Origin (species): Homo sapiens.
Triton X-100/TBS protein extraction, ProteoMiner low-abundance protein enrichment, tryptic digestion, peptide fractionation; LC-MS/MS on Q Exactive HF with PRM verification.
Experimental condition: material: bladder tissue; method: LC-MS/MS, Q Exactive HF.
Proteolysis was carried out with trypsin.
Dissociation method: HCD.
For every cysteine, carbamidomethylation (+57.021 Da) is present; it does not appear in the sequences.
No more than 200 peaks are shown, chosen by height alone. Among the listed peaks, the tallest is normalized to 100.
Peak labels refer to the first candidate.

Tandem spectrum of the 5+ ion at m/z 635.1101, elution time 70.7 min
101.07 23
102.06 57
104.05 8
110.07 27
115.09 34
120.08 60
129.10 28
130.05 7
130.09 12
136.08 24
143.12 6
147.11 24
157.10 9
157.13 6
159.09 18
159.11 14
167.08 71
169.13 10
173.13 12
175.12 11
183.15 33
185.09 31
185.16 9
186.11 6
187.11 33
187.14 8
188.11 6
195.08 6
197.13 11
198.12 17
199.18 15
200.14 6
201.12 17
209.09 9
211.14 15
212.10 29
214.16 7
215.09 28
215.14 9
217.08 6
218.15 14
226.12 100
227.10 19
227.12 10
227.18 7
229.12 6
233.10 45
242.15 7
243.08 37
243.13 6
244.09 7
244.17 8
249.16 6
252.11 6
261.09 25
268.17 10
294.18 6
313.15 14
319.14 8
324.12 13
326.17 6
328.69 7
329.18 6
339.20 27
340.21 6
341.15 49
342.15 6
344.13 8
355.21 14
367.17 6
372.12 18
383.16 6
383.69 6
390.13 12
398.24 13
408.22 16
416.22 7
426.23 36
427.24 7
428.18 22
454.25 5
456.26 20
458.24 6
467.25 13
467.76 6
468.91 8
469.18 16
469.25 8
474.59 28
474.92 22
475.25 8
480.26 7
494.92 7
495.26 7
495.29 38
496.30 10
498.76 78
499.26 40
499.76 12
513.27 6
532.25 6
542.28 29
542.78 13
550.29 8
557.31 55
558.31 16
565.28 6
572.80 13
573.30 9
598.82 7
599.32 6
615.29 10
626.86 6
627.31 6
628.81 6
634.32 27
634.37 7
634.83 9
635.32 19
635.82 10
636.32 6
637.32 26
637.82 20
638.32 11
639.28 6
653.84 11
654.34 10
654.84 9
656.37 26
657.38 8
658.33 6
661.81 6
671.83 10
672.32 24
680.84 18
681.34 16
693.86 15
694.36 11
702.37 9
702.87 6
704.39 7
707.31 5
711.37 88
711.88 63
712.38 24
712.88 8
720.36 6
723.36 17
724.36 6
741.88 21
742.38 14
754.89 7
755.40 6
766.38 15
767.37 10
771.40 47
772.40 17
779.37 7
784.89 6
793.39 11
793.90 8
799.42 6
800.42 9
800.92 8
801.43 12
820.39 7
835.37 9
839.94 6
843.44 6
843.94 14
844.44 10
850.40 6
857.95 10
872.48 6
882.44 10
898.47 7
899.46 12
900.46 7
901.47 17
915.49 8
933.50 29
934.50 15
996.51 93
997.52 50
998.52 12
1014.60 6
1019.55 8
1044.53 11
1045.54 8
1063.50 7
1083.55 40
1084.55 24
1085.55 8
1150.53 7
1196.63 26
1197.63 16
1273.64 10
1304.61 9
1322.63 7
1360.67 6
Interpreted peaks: y1+ (147.11); y2+ (218.15); y3+ (355.21); y4+ (456.26); y5+ (557.31); y6+ (656.37); y6++ (328.69); y7+ (771.40); y8+ (899.46); y9+ (996.51); y9++ (498.76); y10+ (1083.55); y10++ (542.28); y11+ (1196.63); y11++ (598.82); y13++ (711.37); y13+++ (474.59); y14++ (754.89); b2+ (261.09); b3+ (390.13); b11+ (1322.63); b11++ (661.81); y1-H2O+ (129.10); y1-NH3+ (130.09); y2-H2O+ (200.14); y2-NH3+ (201.12); y8-NH3+ (882.44); y12-H2O++ (653.84); y13-H2O++ (702.37); b2-H2O+ (243.08); b3-H2O+ (372.12); b4-H2O+ (469.18); b11-H2O+ (1304.61); a1+ (102.06); a2+ (233.10); internal SP-CO (157.10); internal SP-H2O (167.08); internal PL-CO (183.15); internal SP (185.09); internal QP-CO (198.12); internal EP-H2O (209.09); internal PL (211.14); internal PN (212.10); internal QL-CO (214.16); internal ES (217.08); internal QP (226.12); internal EP (227.10); internal QL (242.15); internal NE (244.09); internal PLG (268.17); internal SPQ (313.15); internal QLS (329.18); internal PQL (339.20); internal PNE (341.15); internal HTQ (367.17); internal SPQL (426.23); internal PNES (428.18); internal PLGW (454.25); internal IHTQ (480.26); internal PLGWIH (704.39); imm Q (101.07); imm M (104.05); imm H (110.07); imm W (159.09); internal QP isotope (227.12); internal PQL isotope (340.21); internal PNE isotope (342.15); internal SPQL isotope (427.24); y13+++ isotope (474.92); y13+++ 2nd isotope (475.25); y9++ isotope (499.26); y9++ 2nd isotope (499.76); y10++ isotope (542.78); y5+ isotope (558.31); y11++ isotope (599.32); y12-H2O++ isotope (654.34); y12-H2O++ 2nd isotope (654.84); y6+ isotope (657.38); y13-H2O++ isotope (702.87); y13++ isotope (711.88); y13++ 2nd isotope (712.38); y13++ 3rd isotope (712.88); y14++ isotope (755.40); y7+ isotope (772.40); y8+ isotope (900.46); y9+ isotope (997.52); y9+ 2nd isotope (998.52); y10+ isotope (1084.55); y10+ 2nd isotope (1085.55); y11+ isotope (1197.63)
Sequence: EMEPLGWIHTQPNESPQLSPQDVTTHAK at M+1, 0.90
Mods: none
Formula: C138H212N38O46S
Backbone bonds with an ion: 16 of 27
Species: Homo sapiens
Stretches of unproven order: E1-M2, P4-Q11, P12-E14, P16-Q17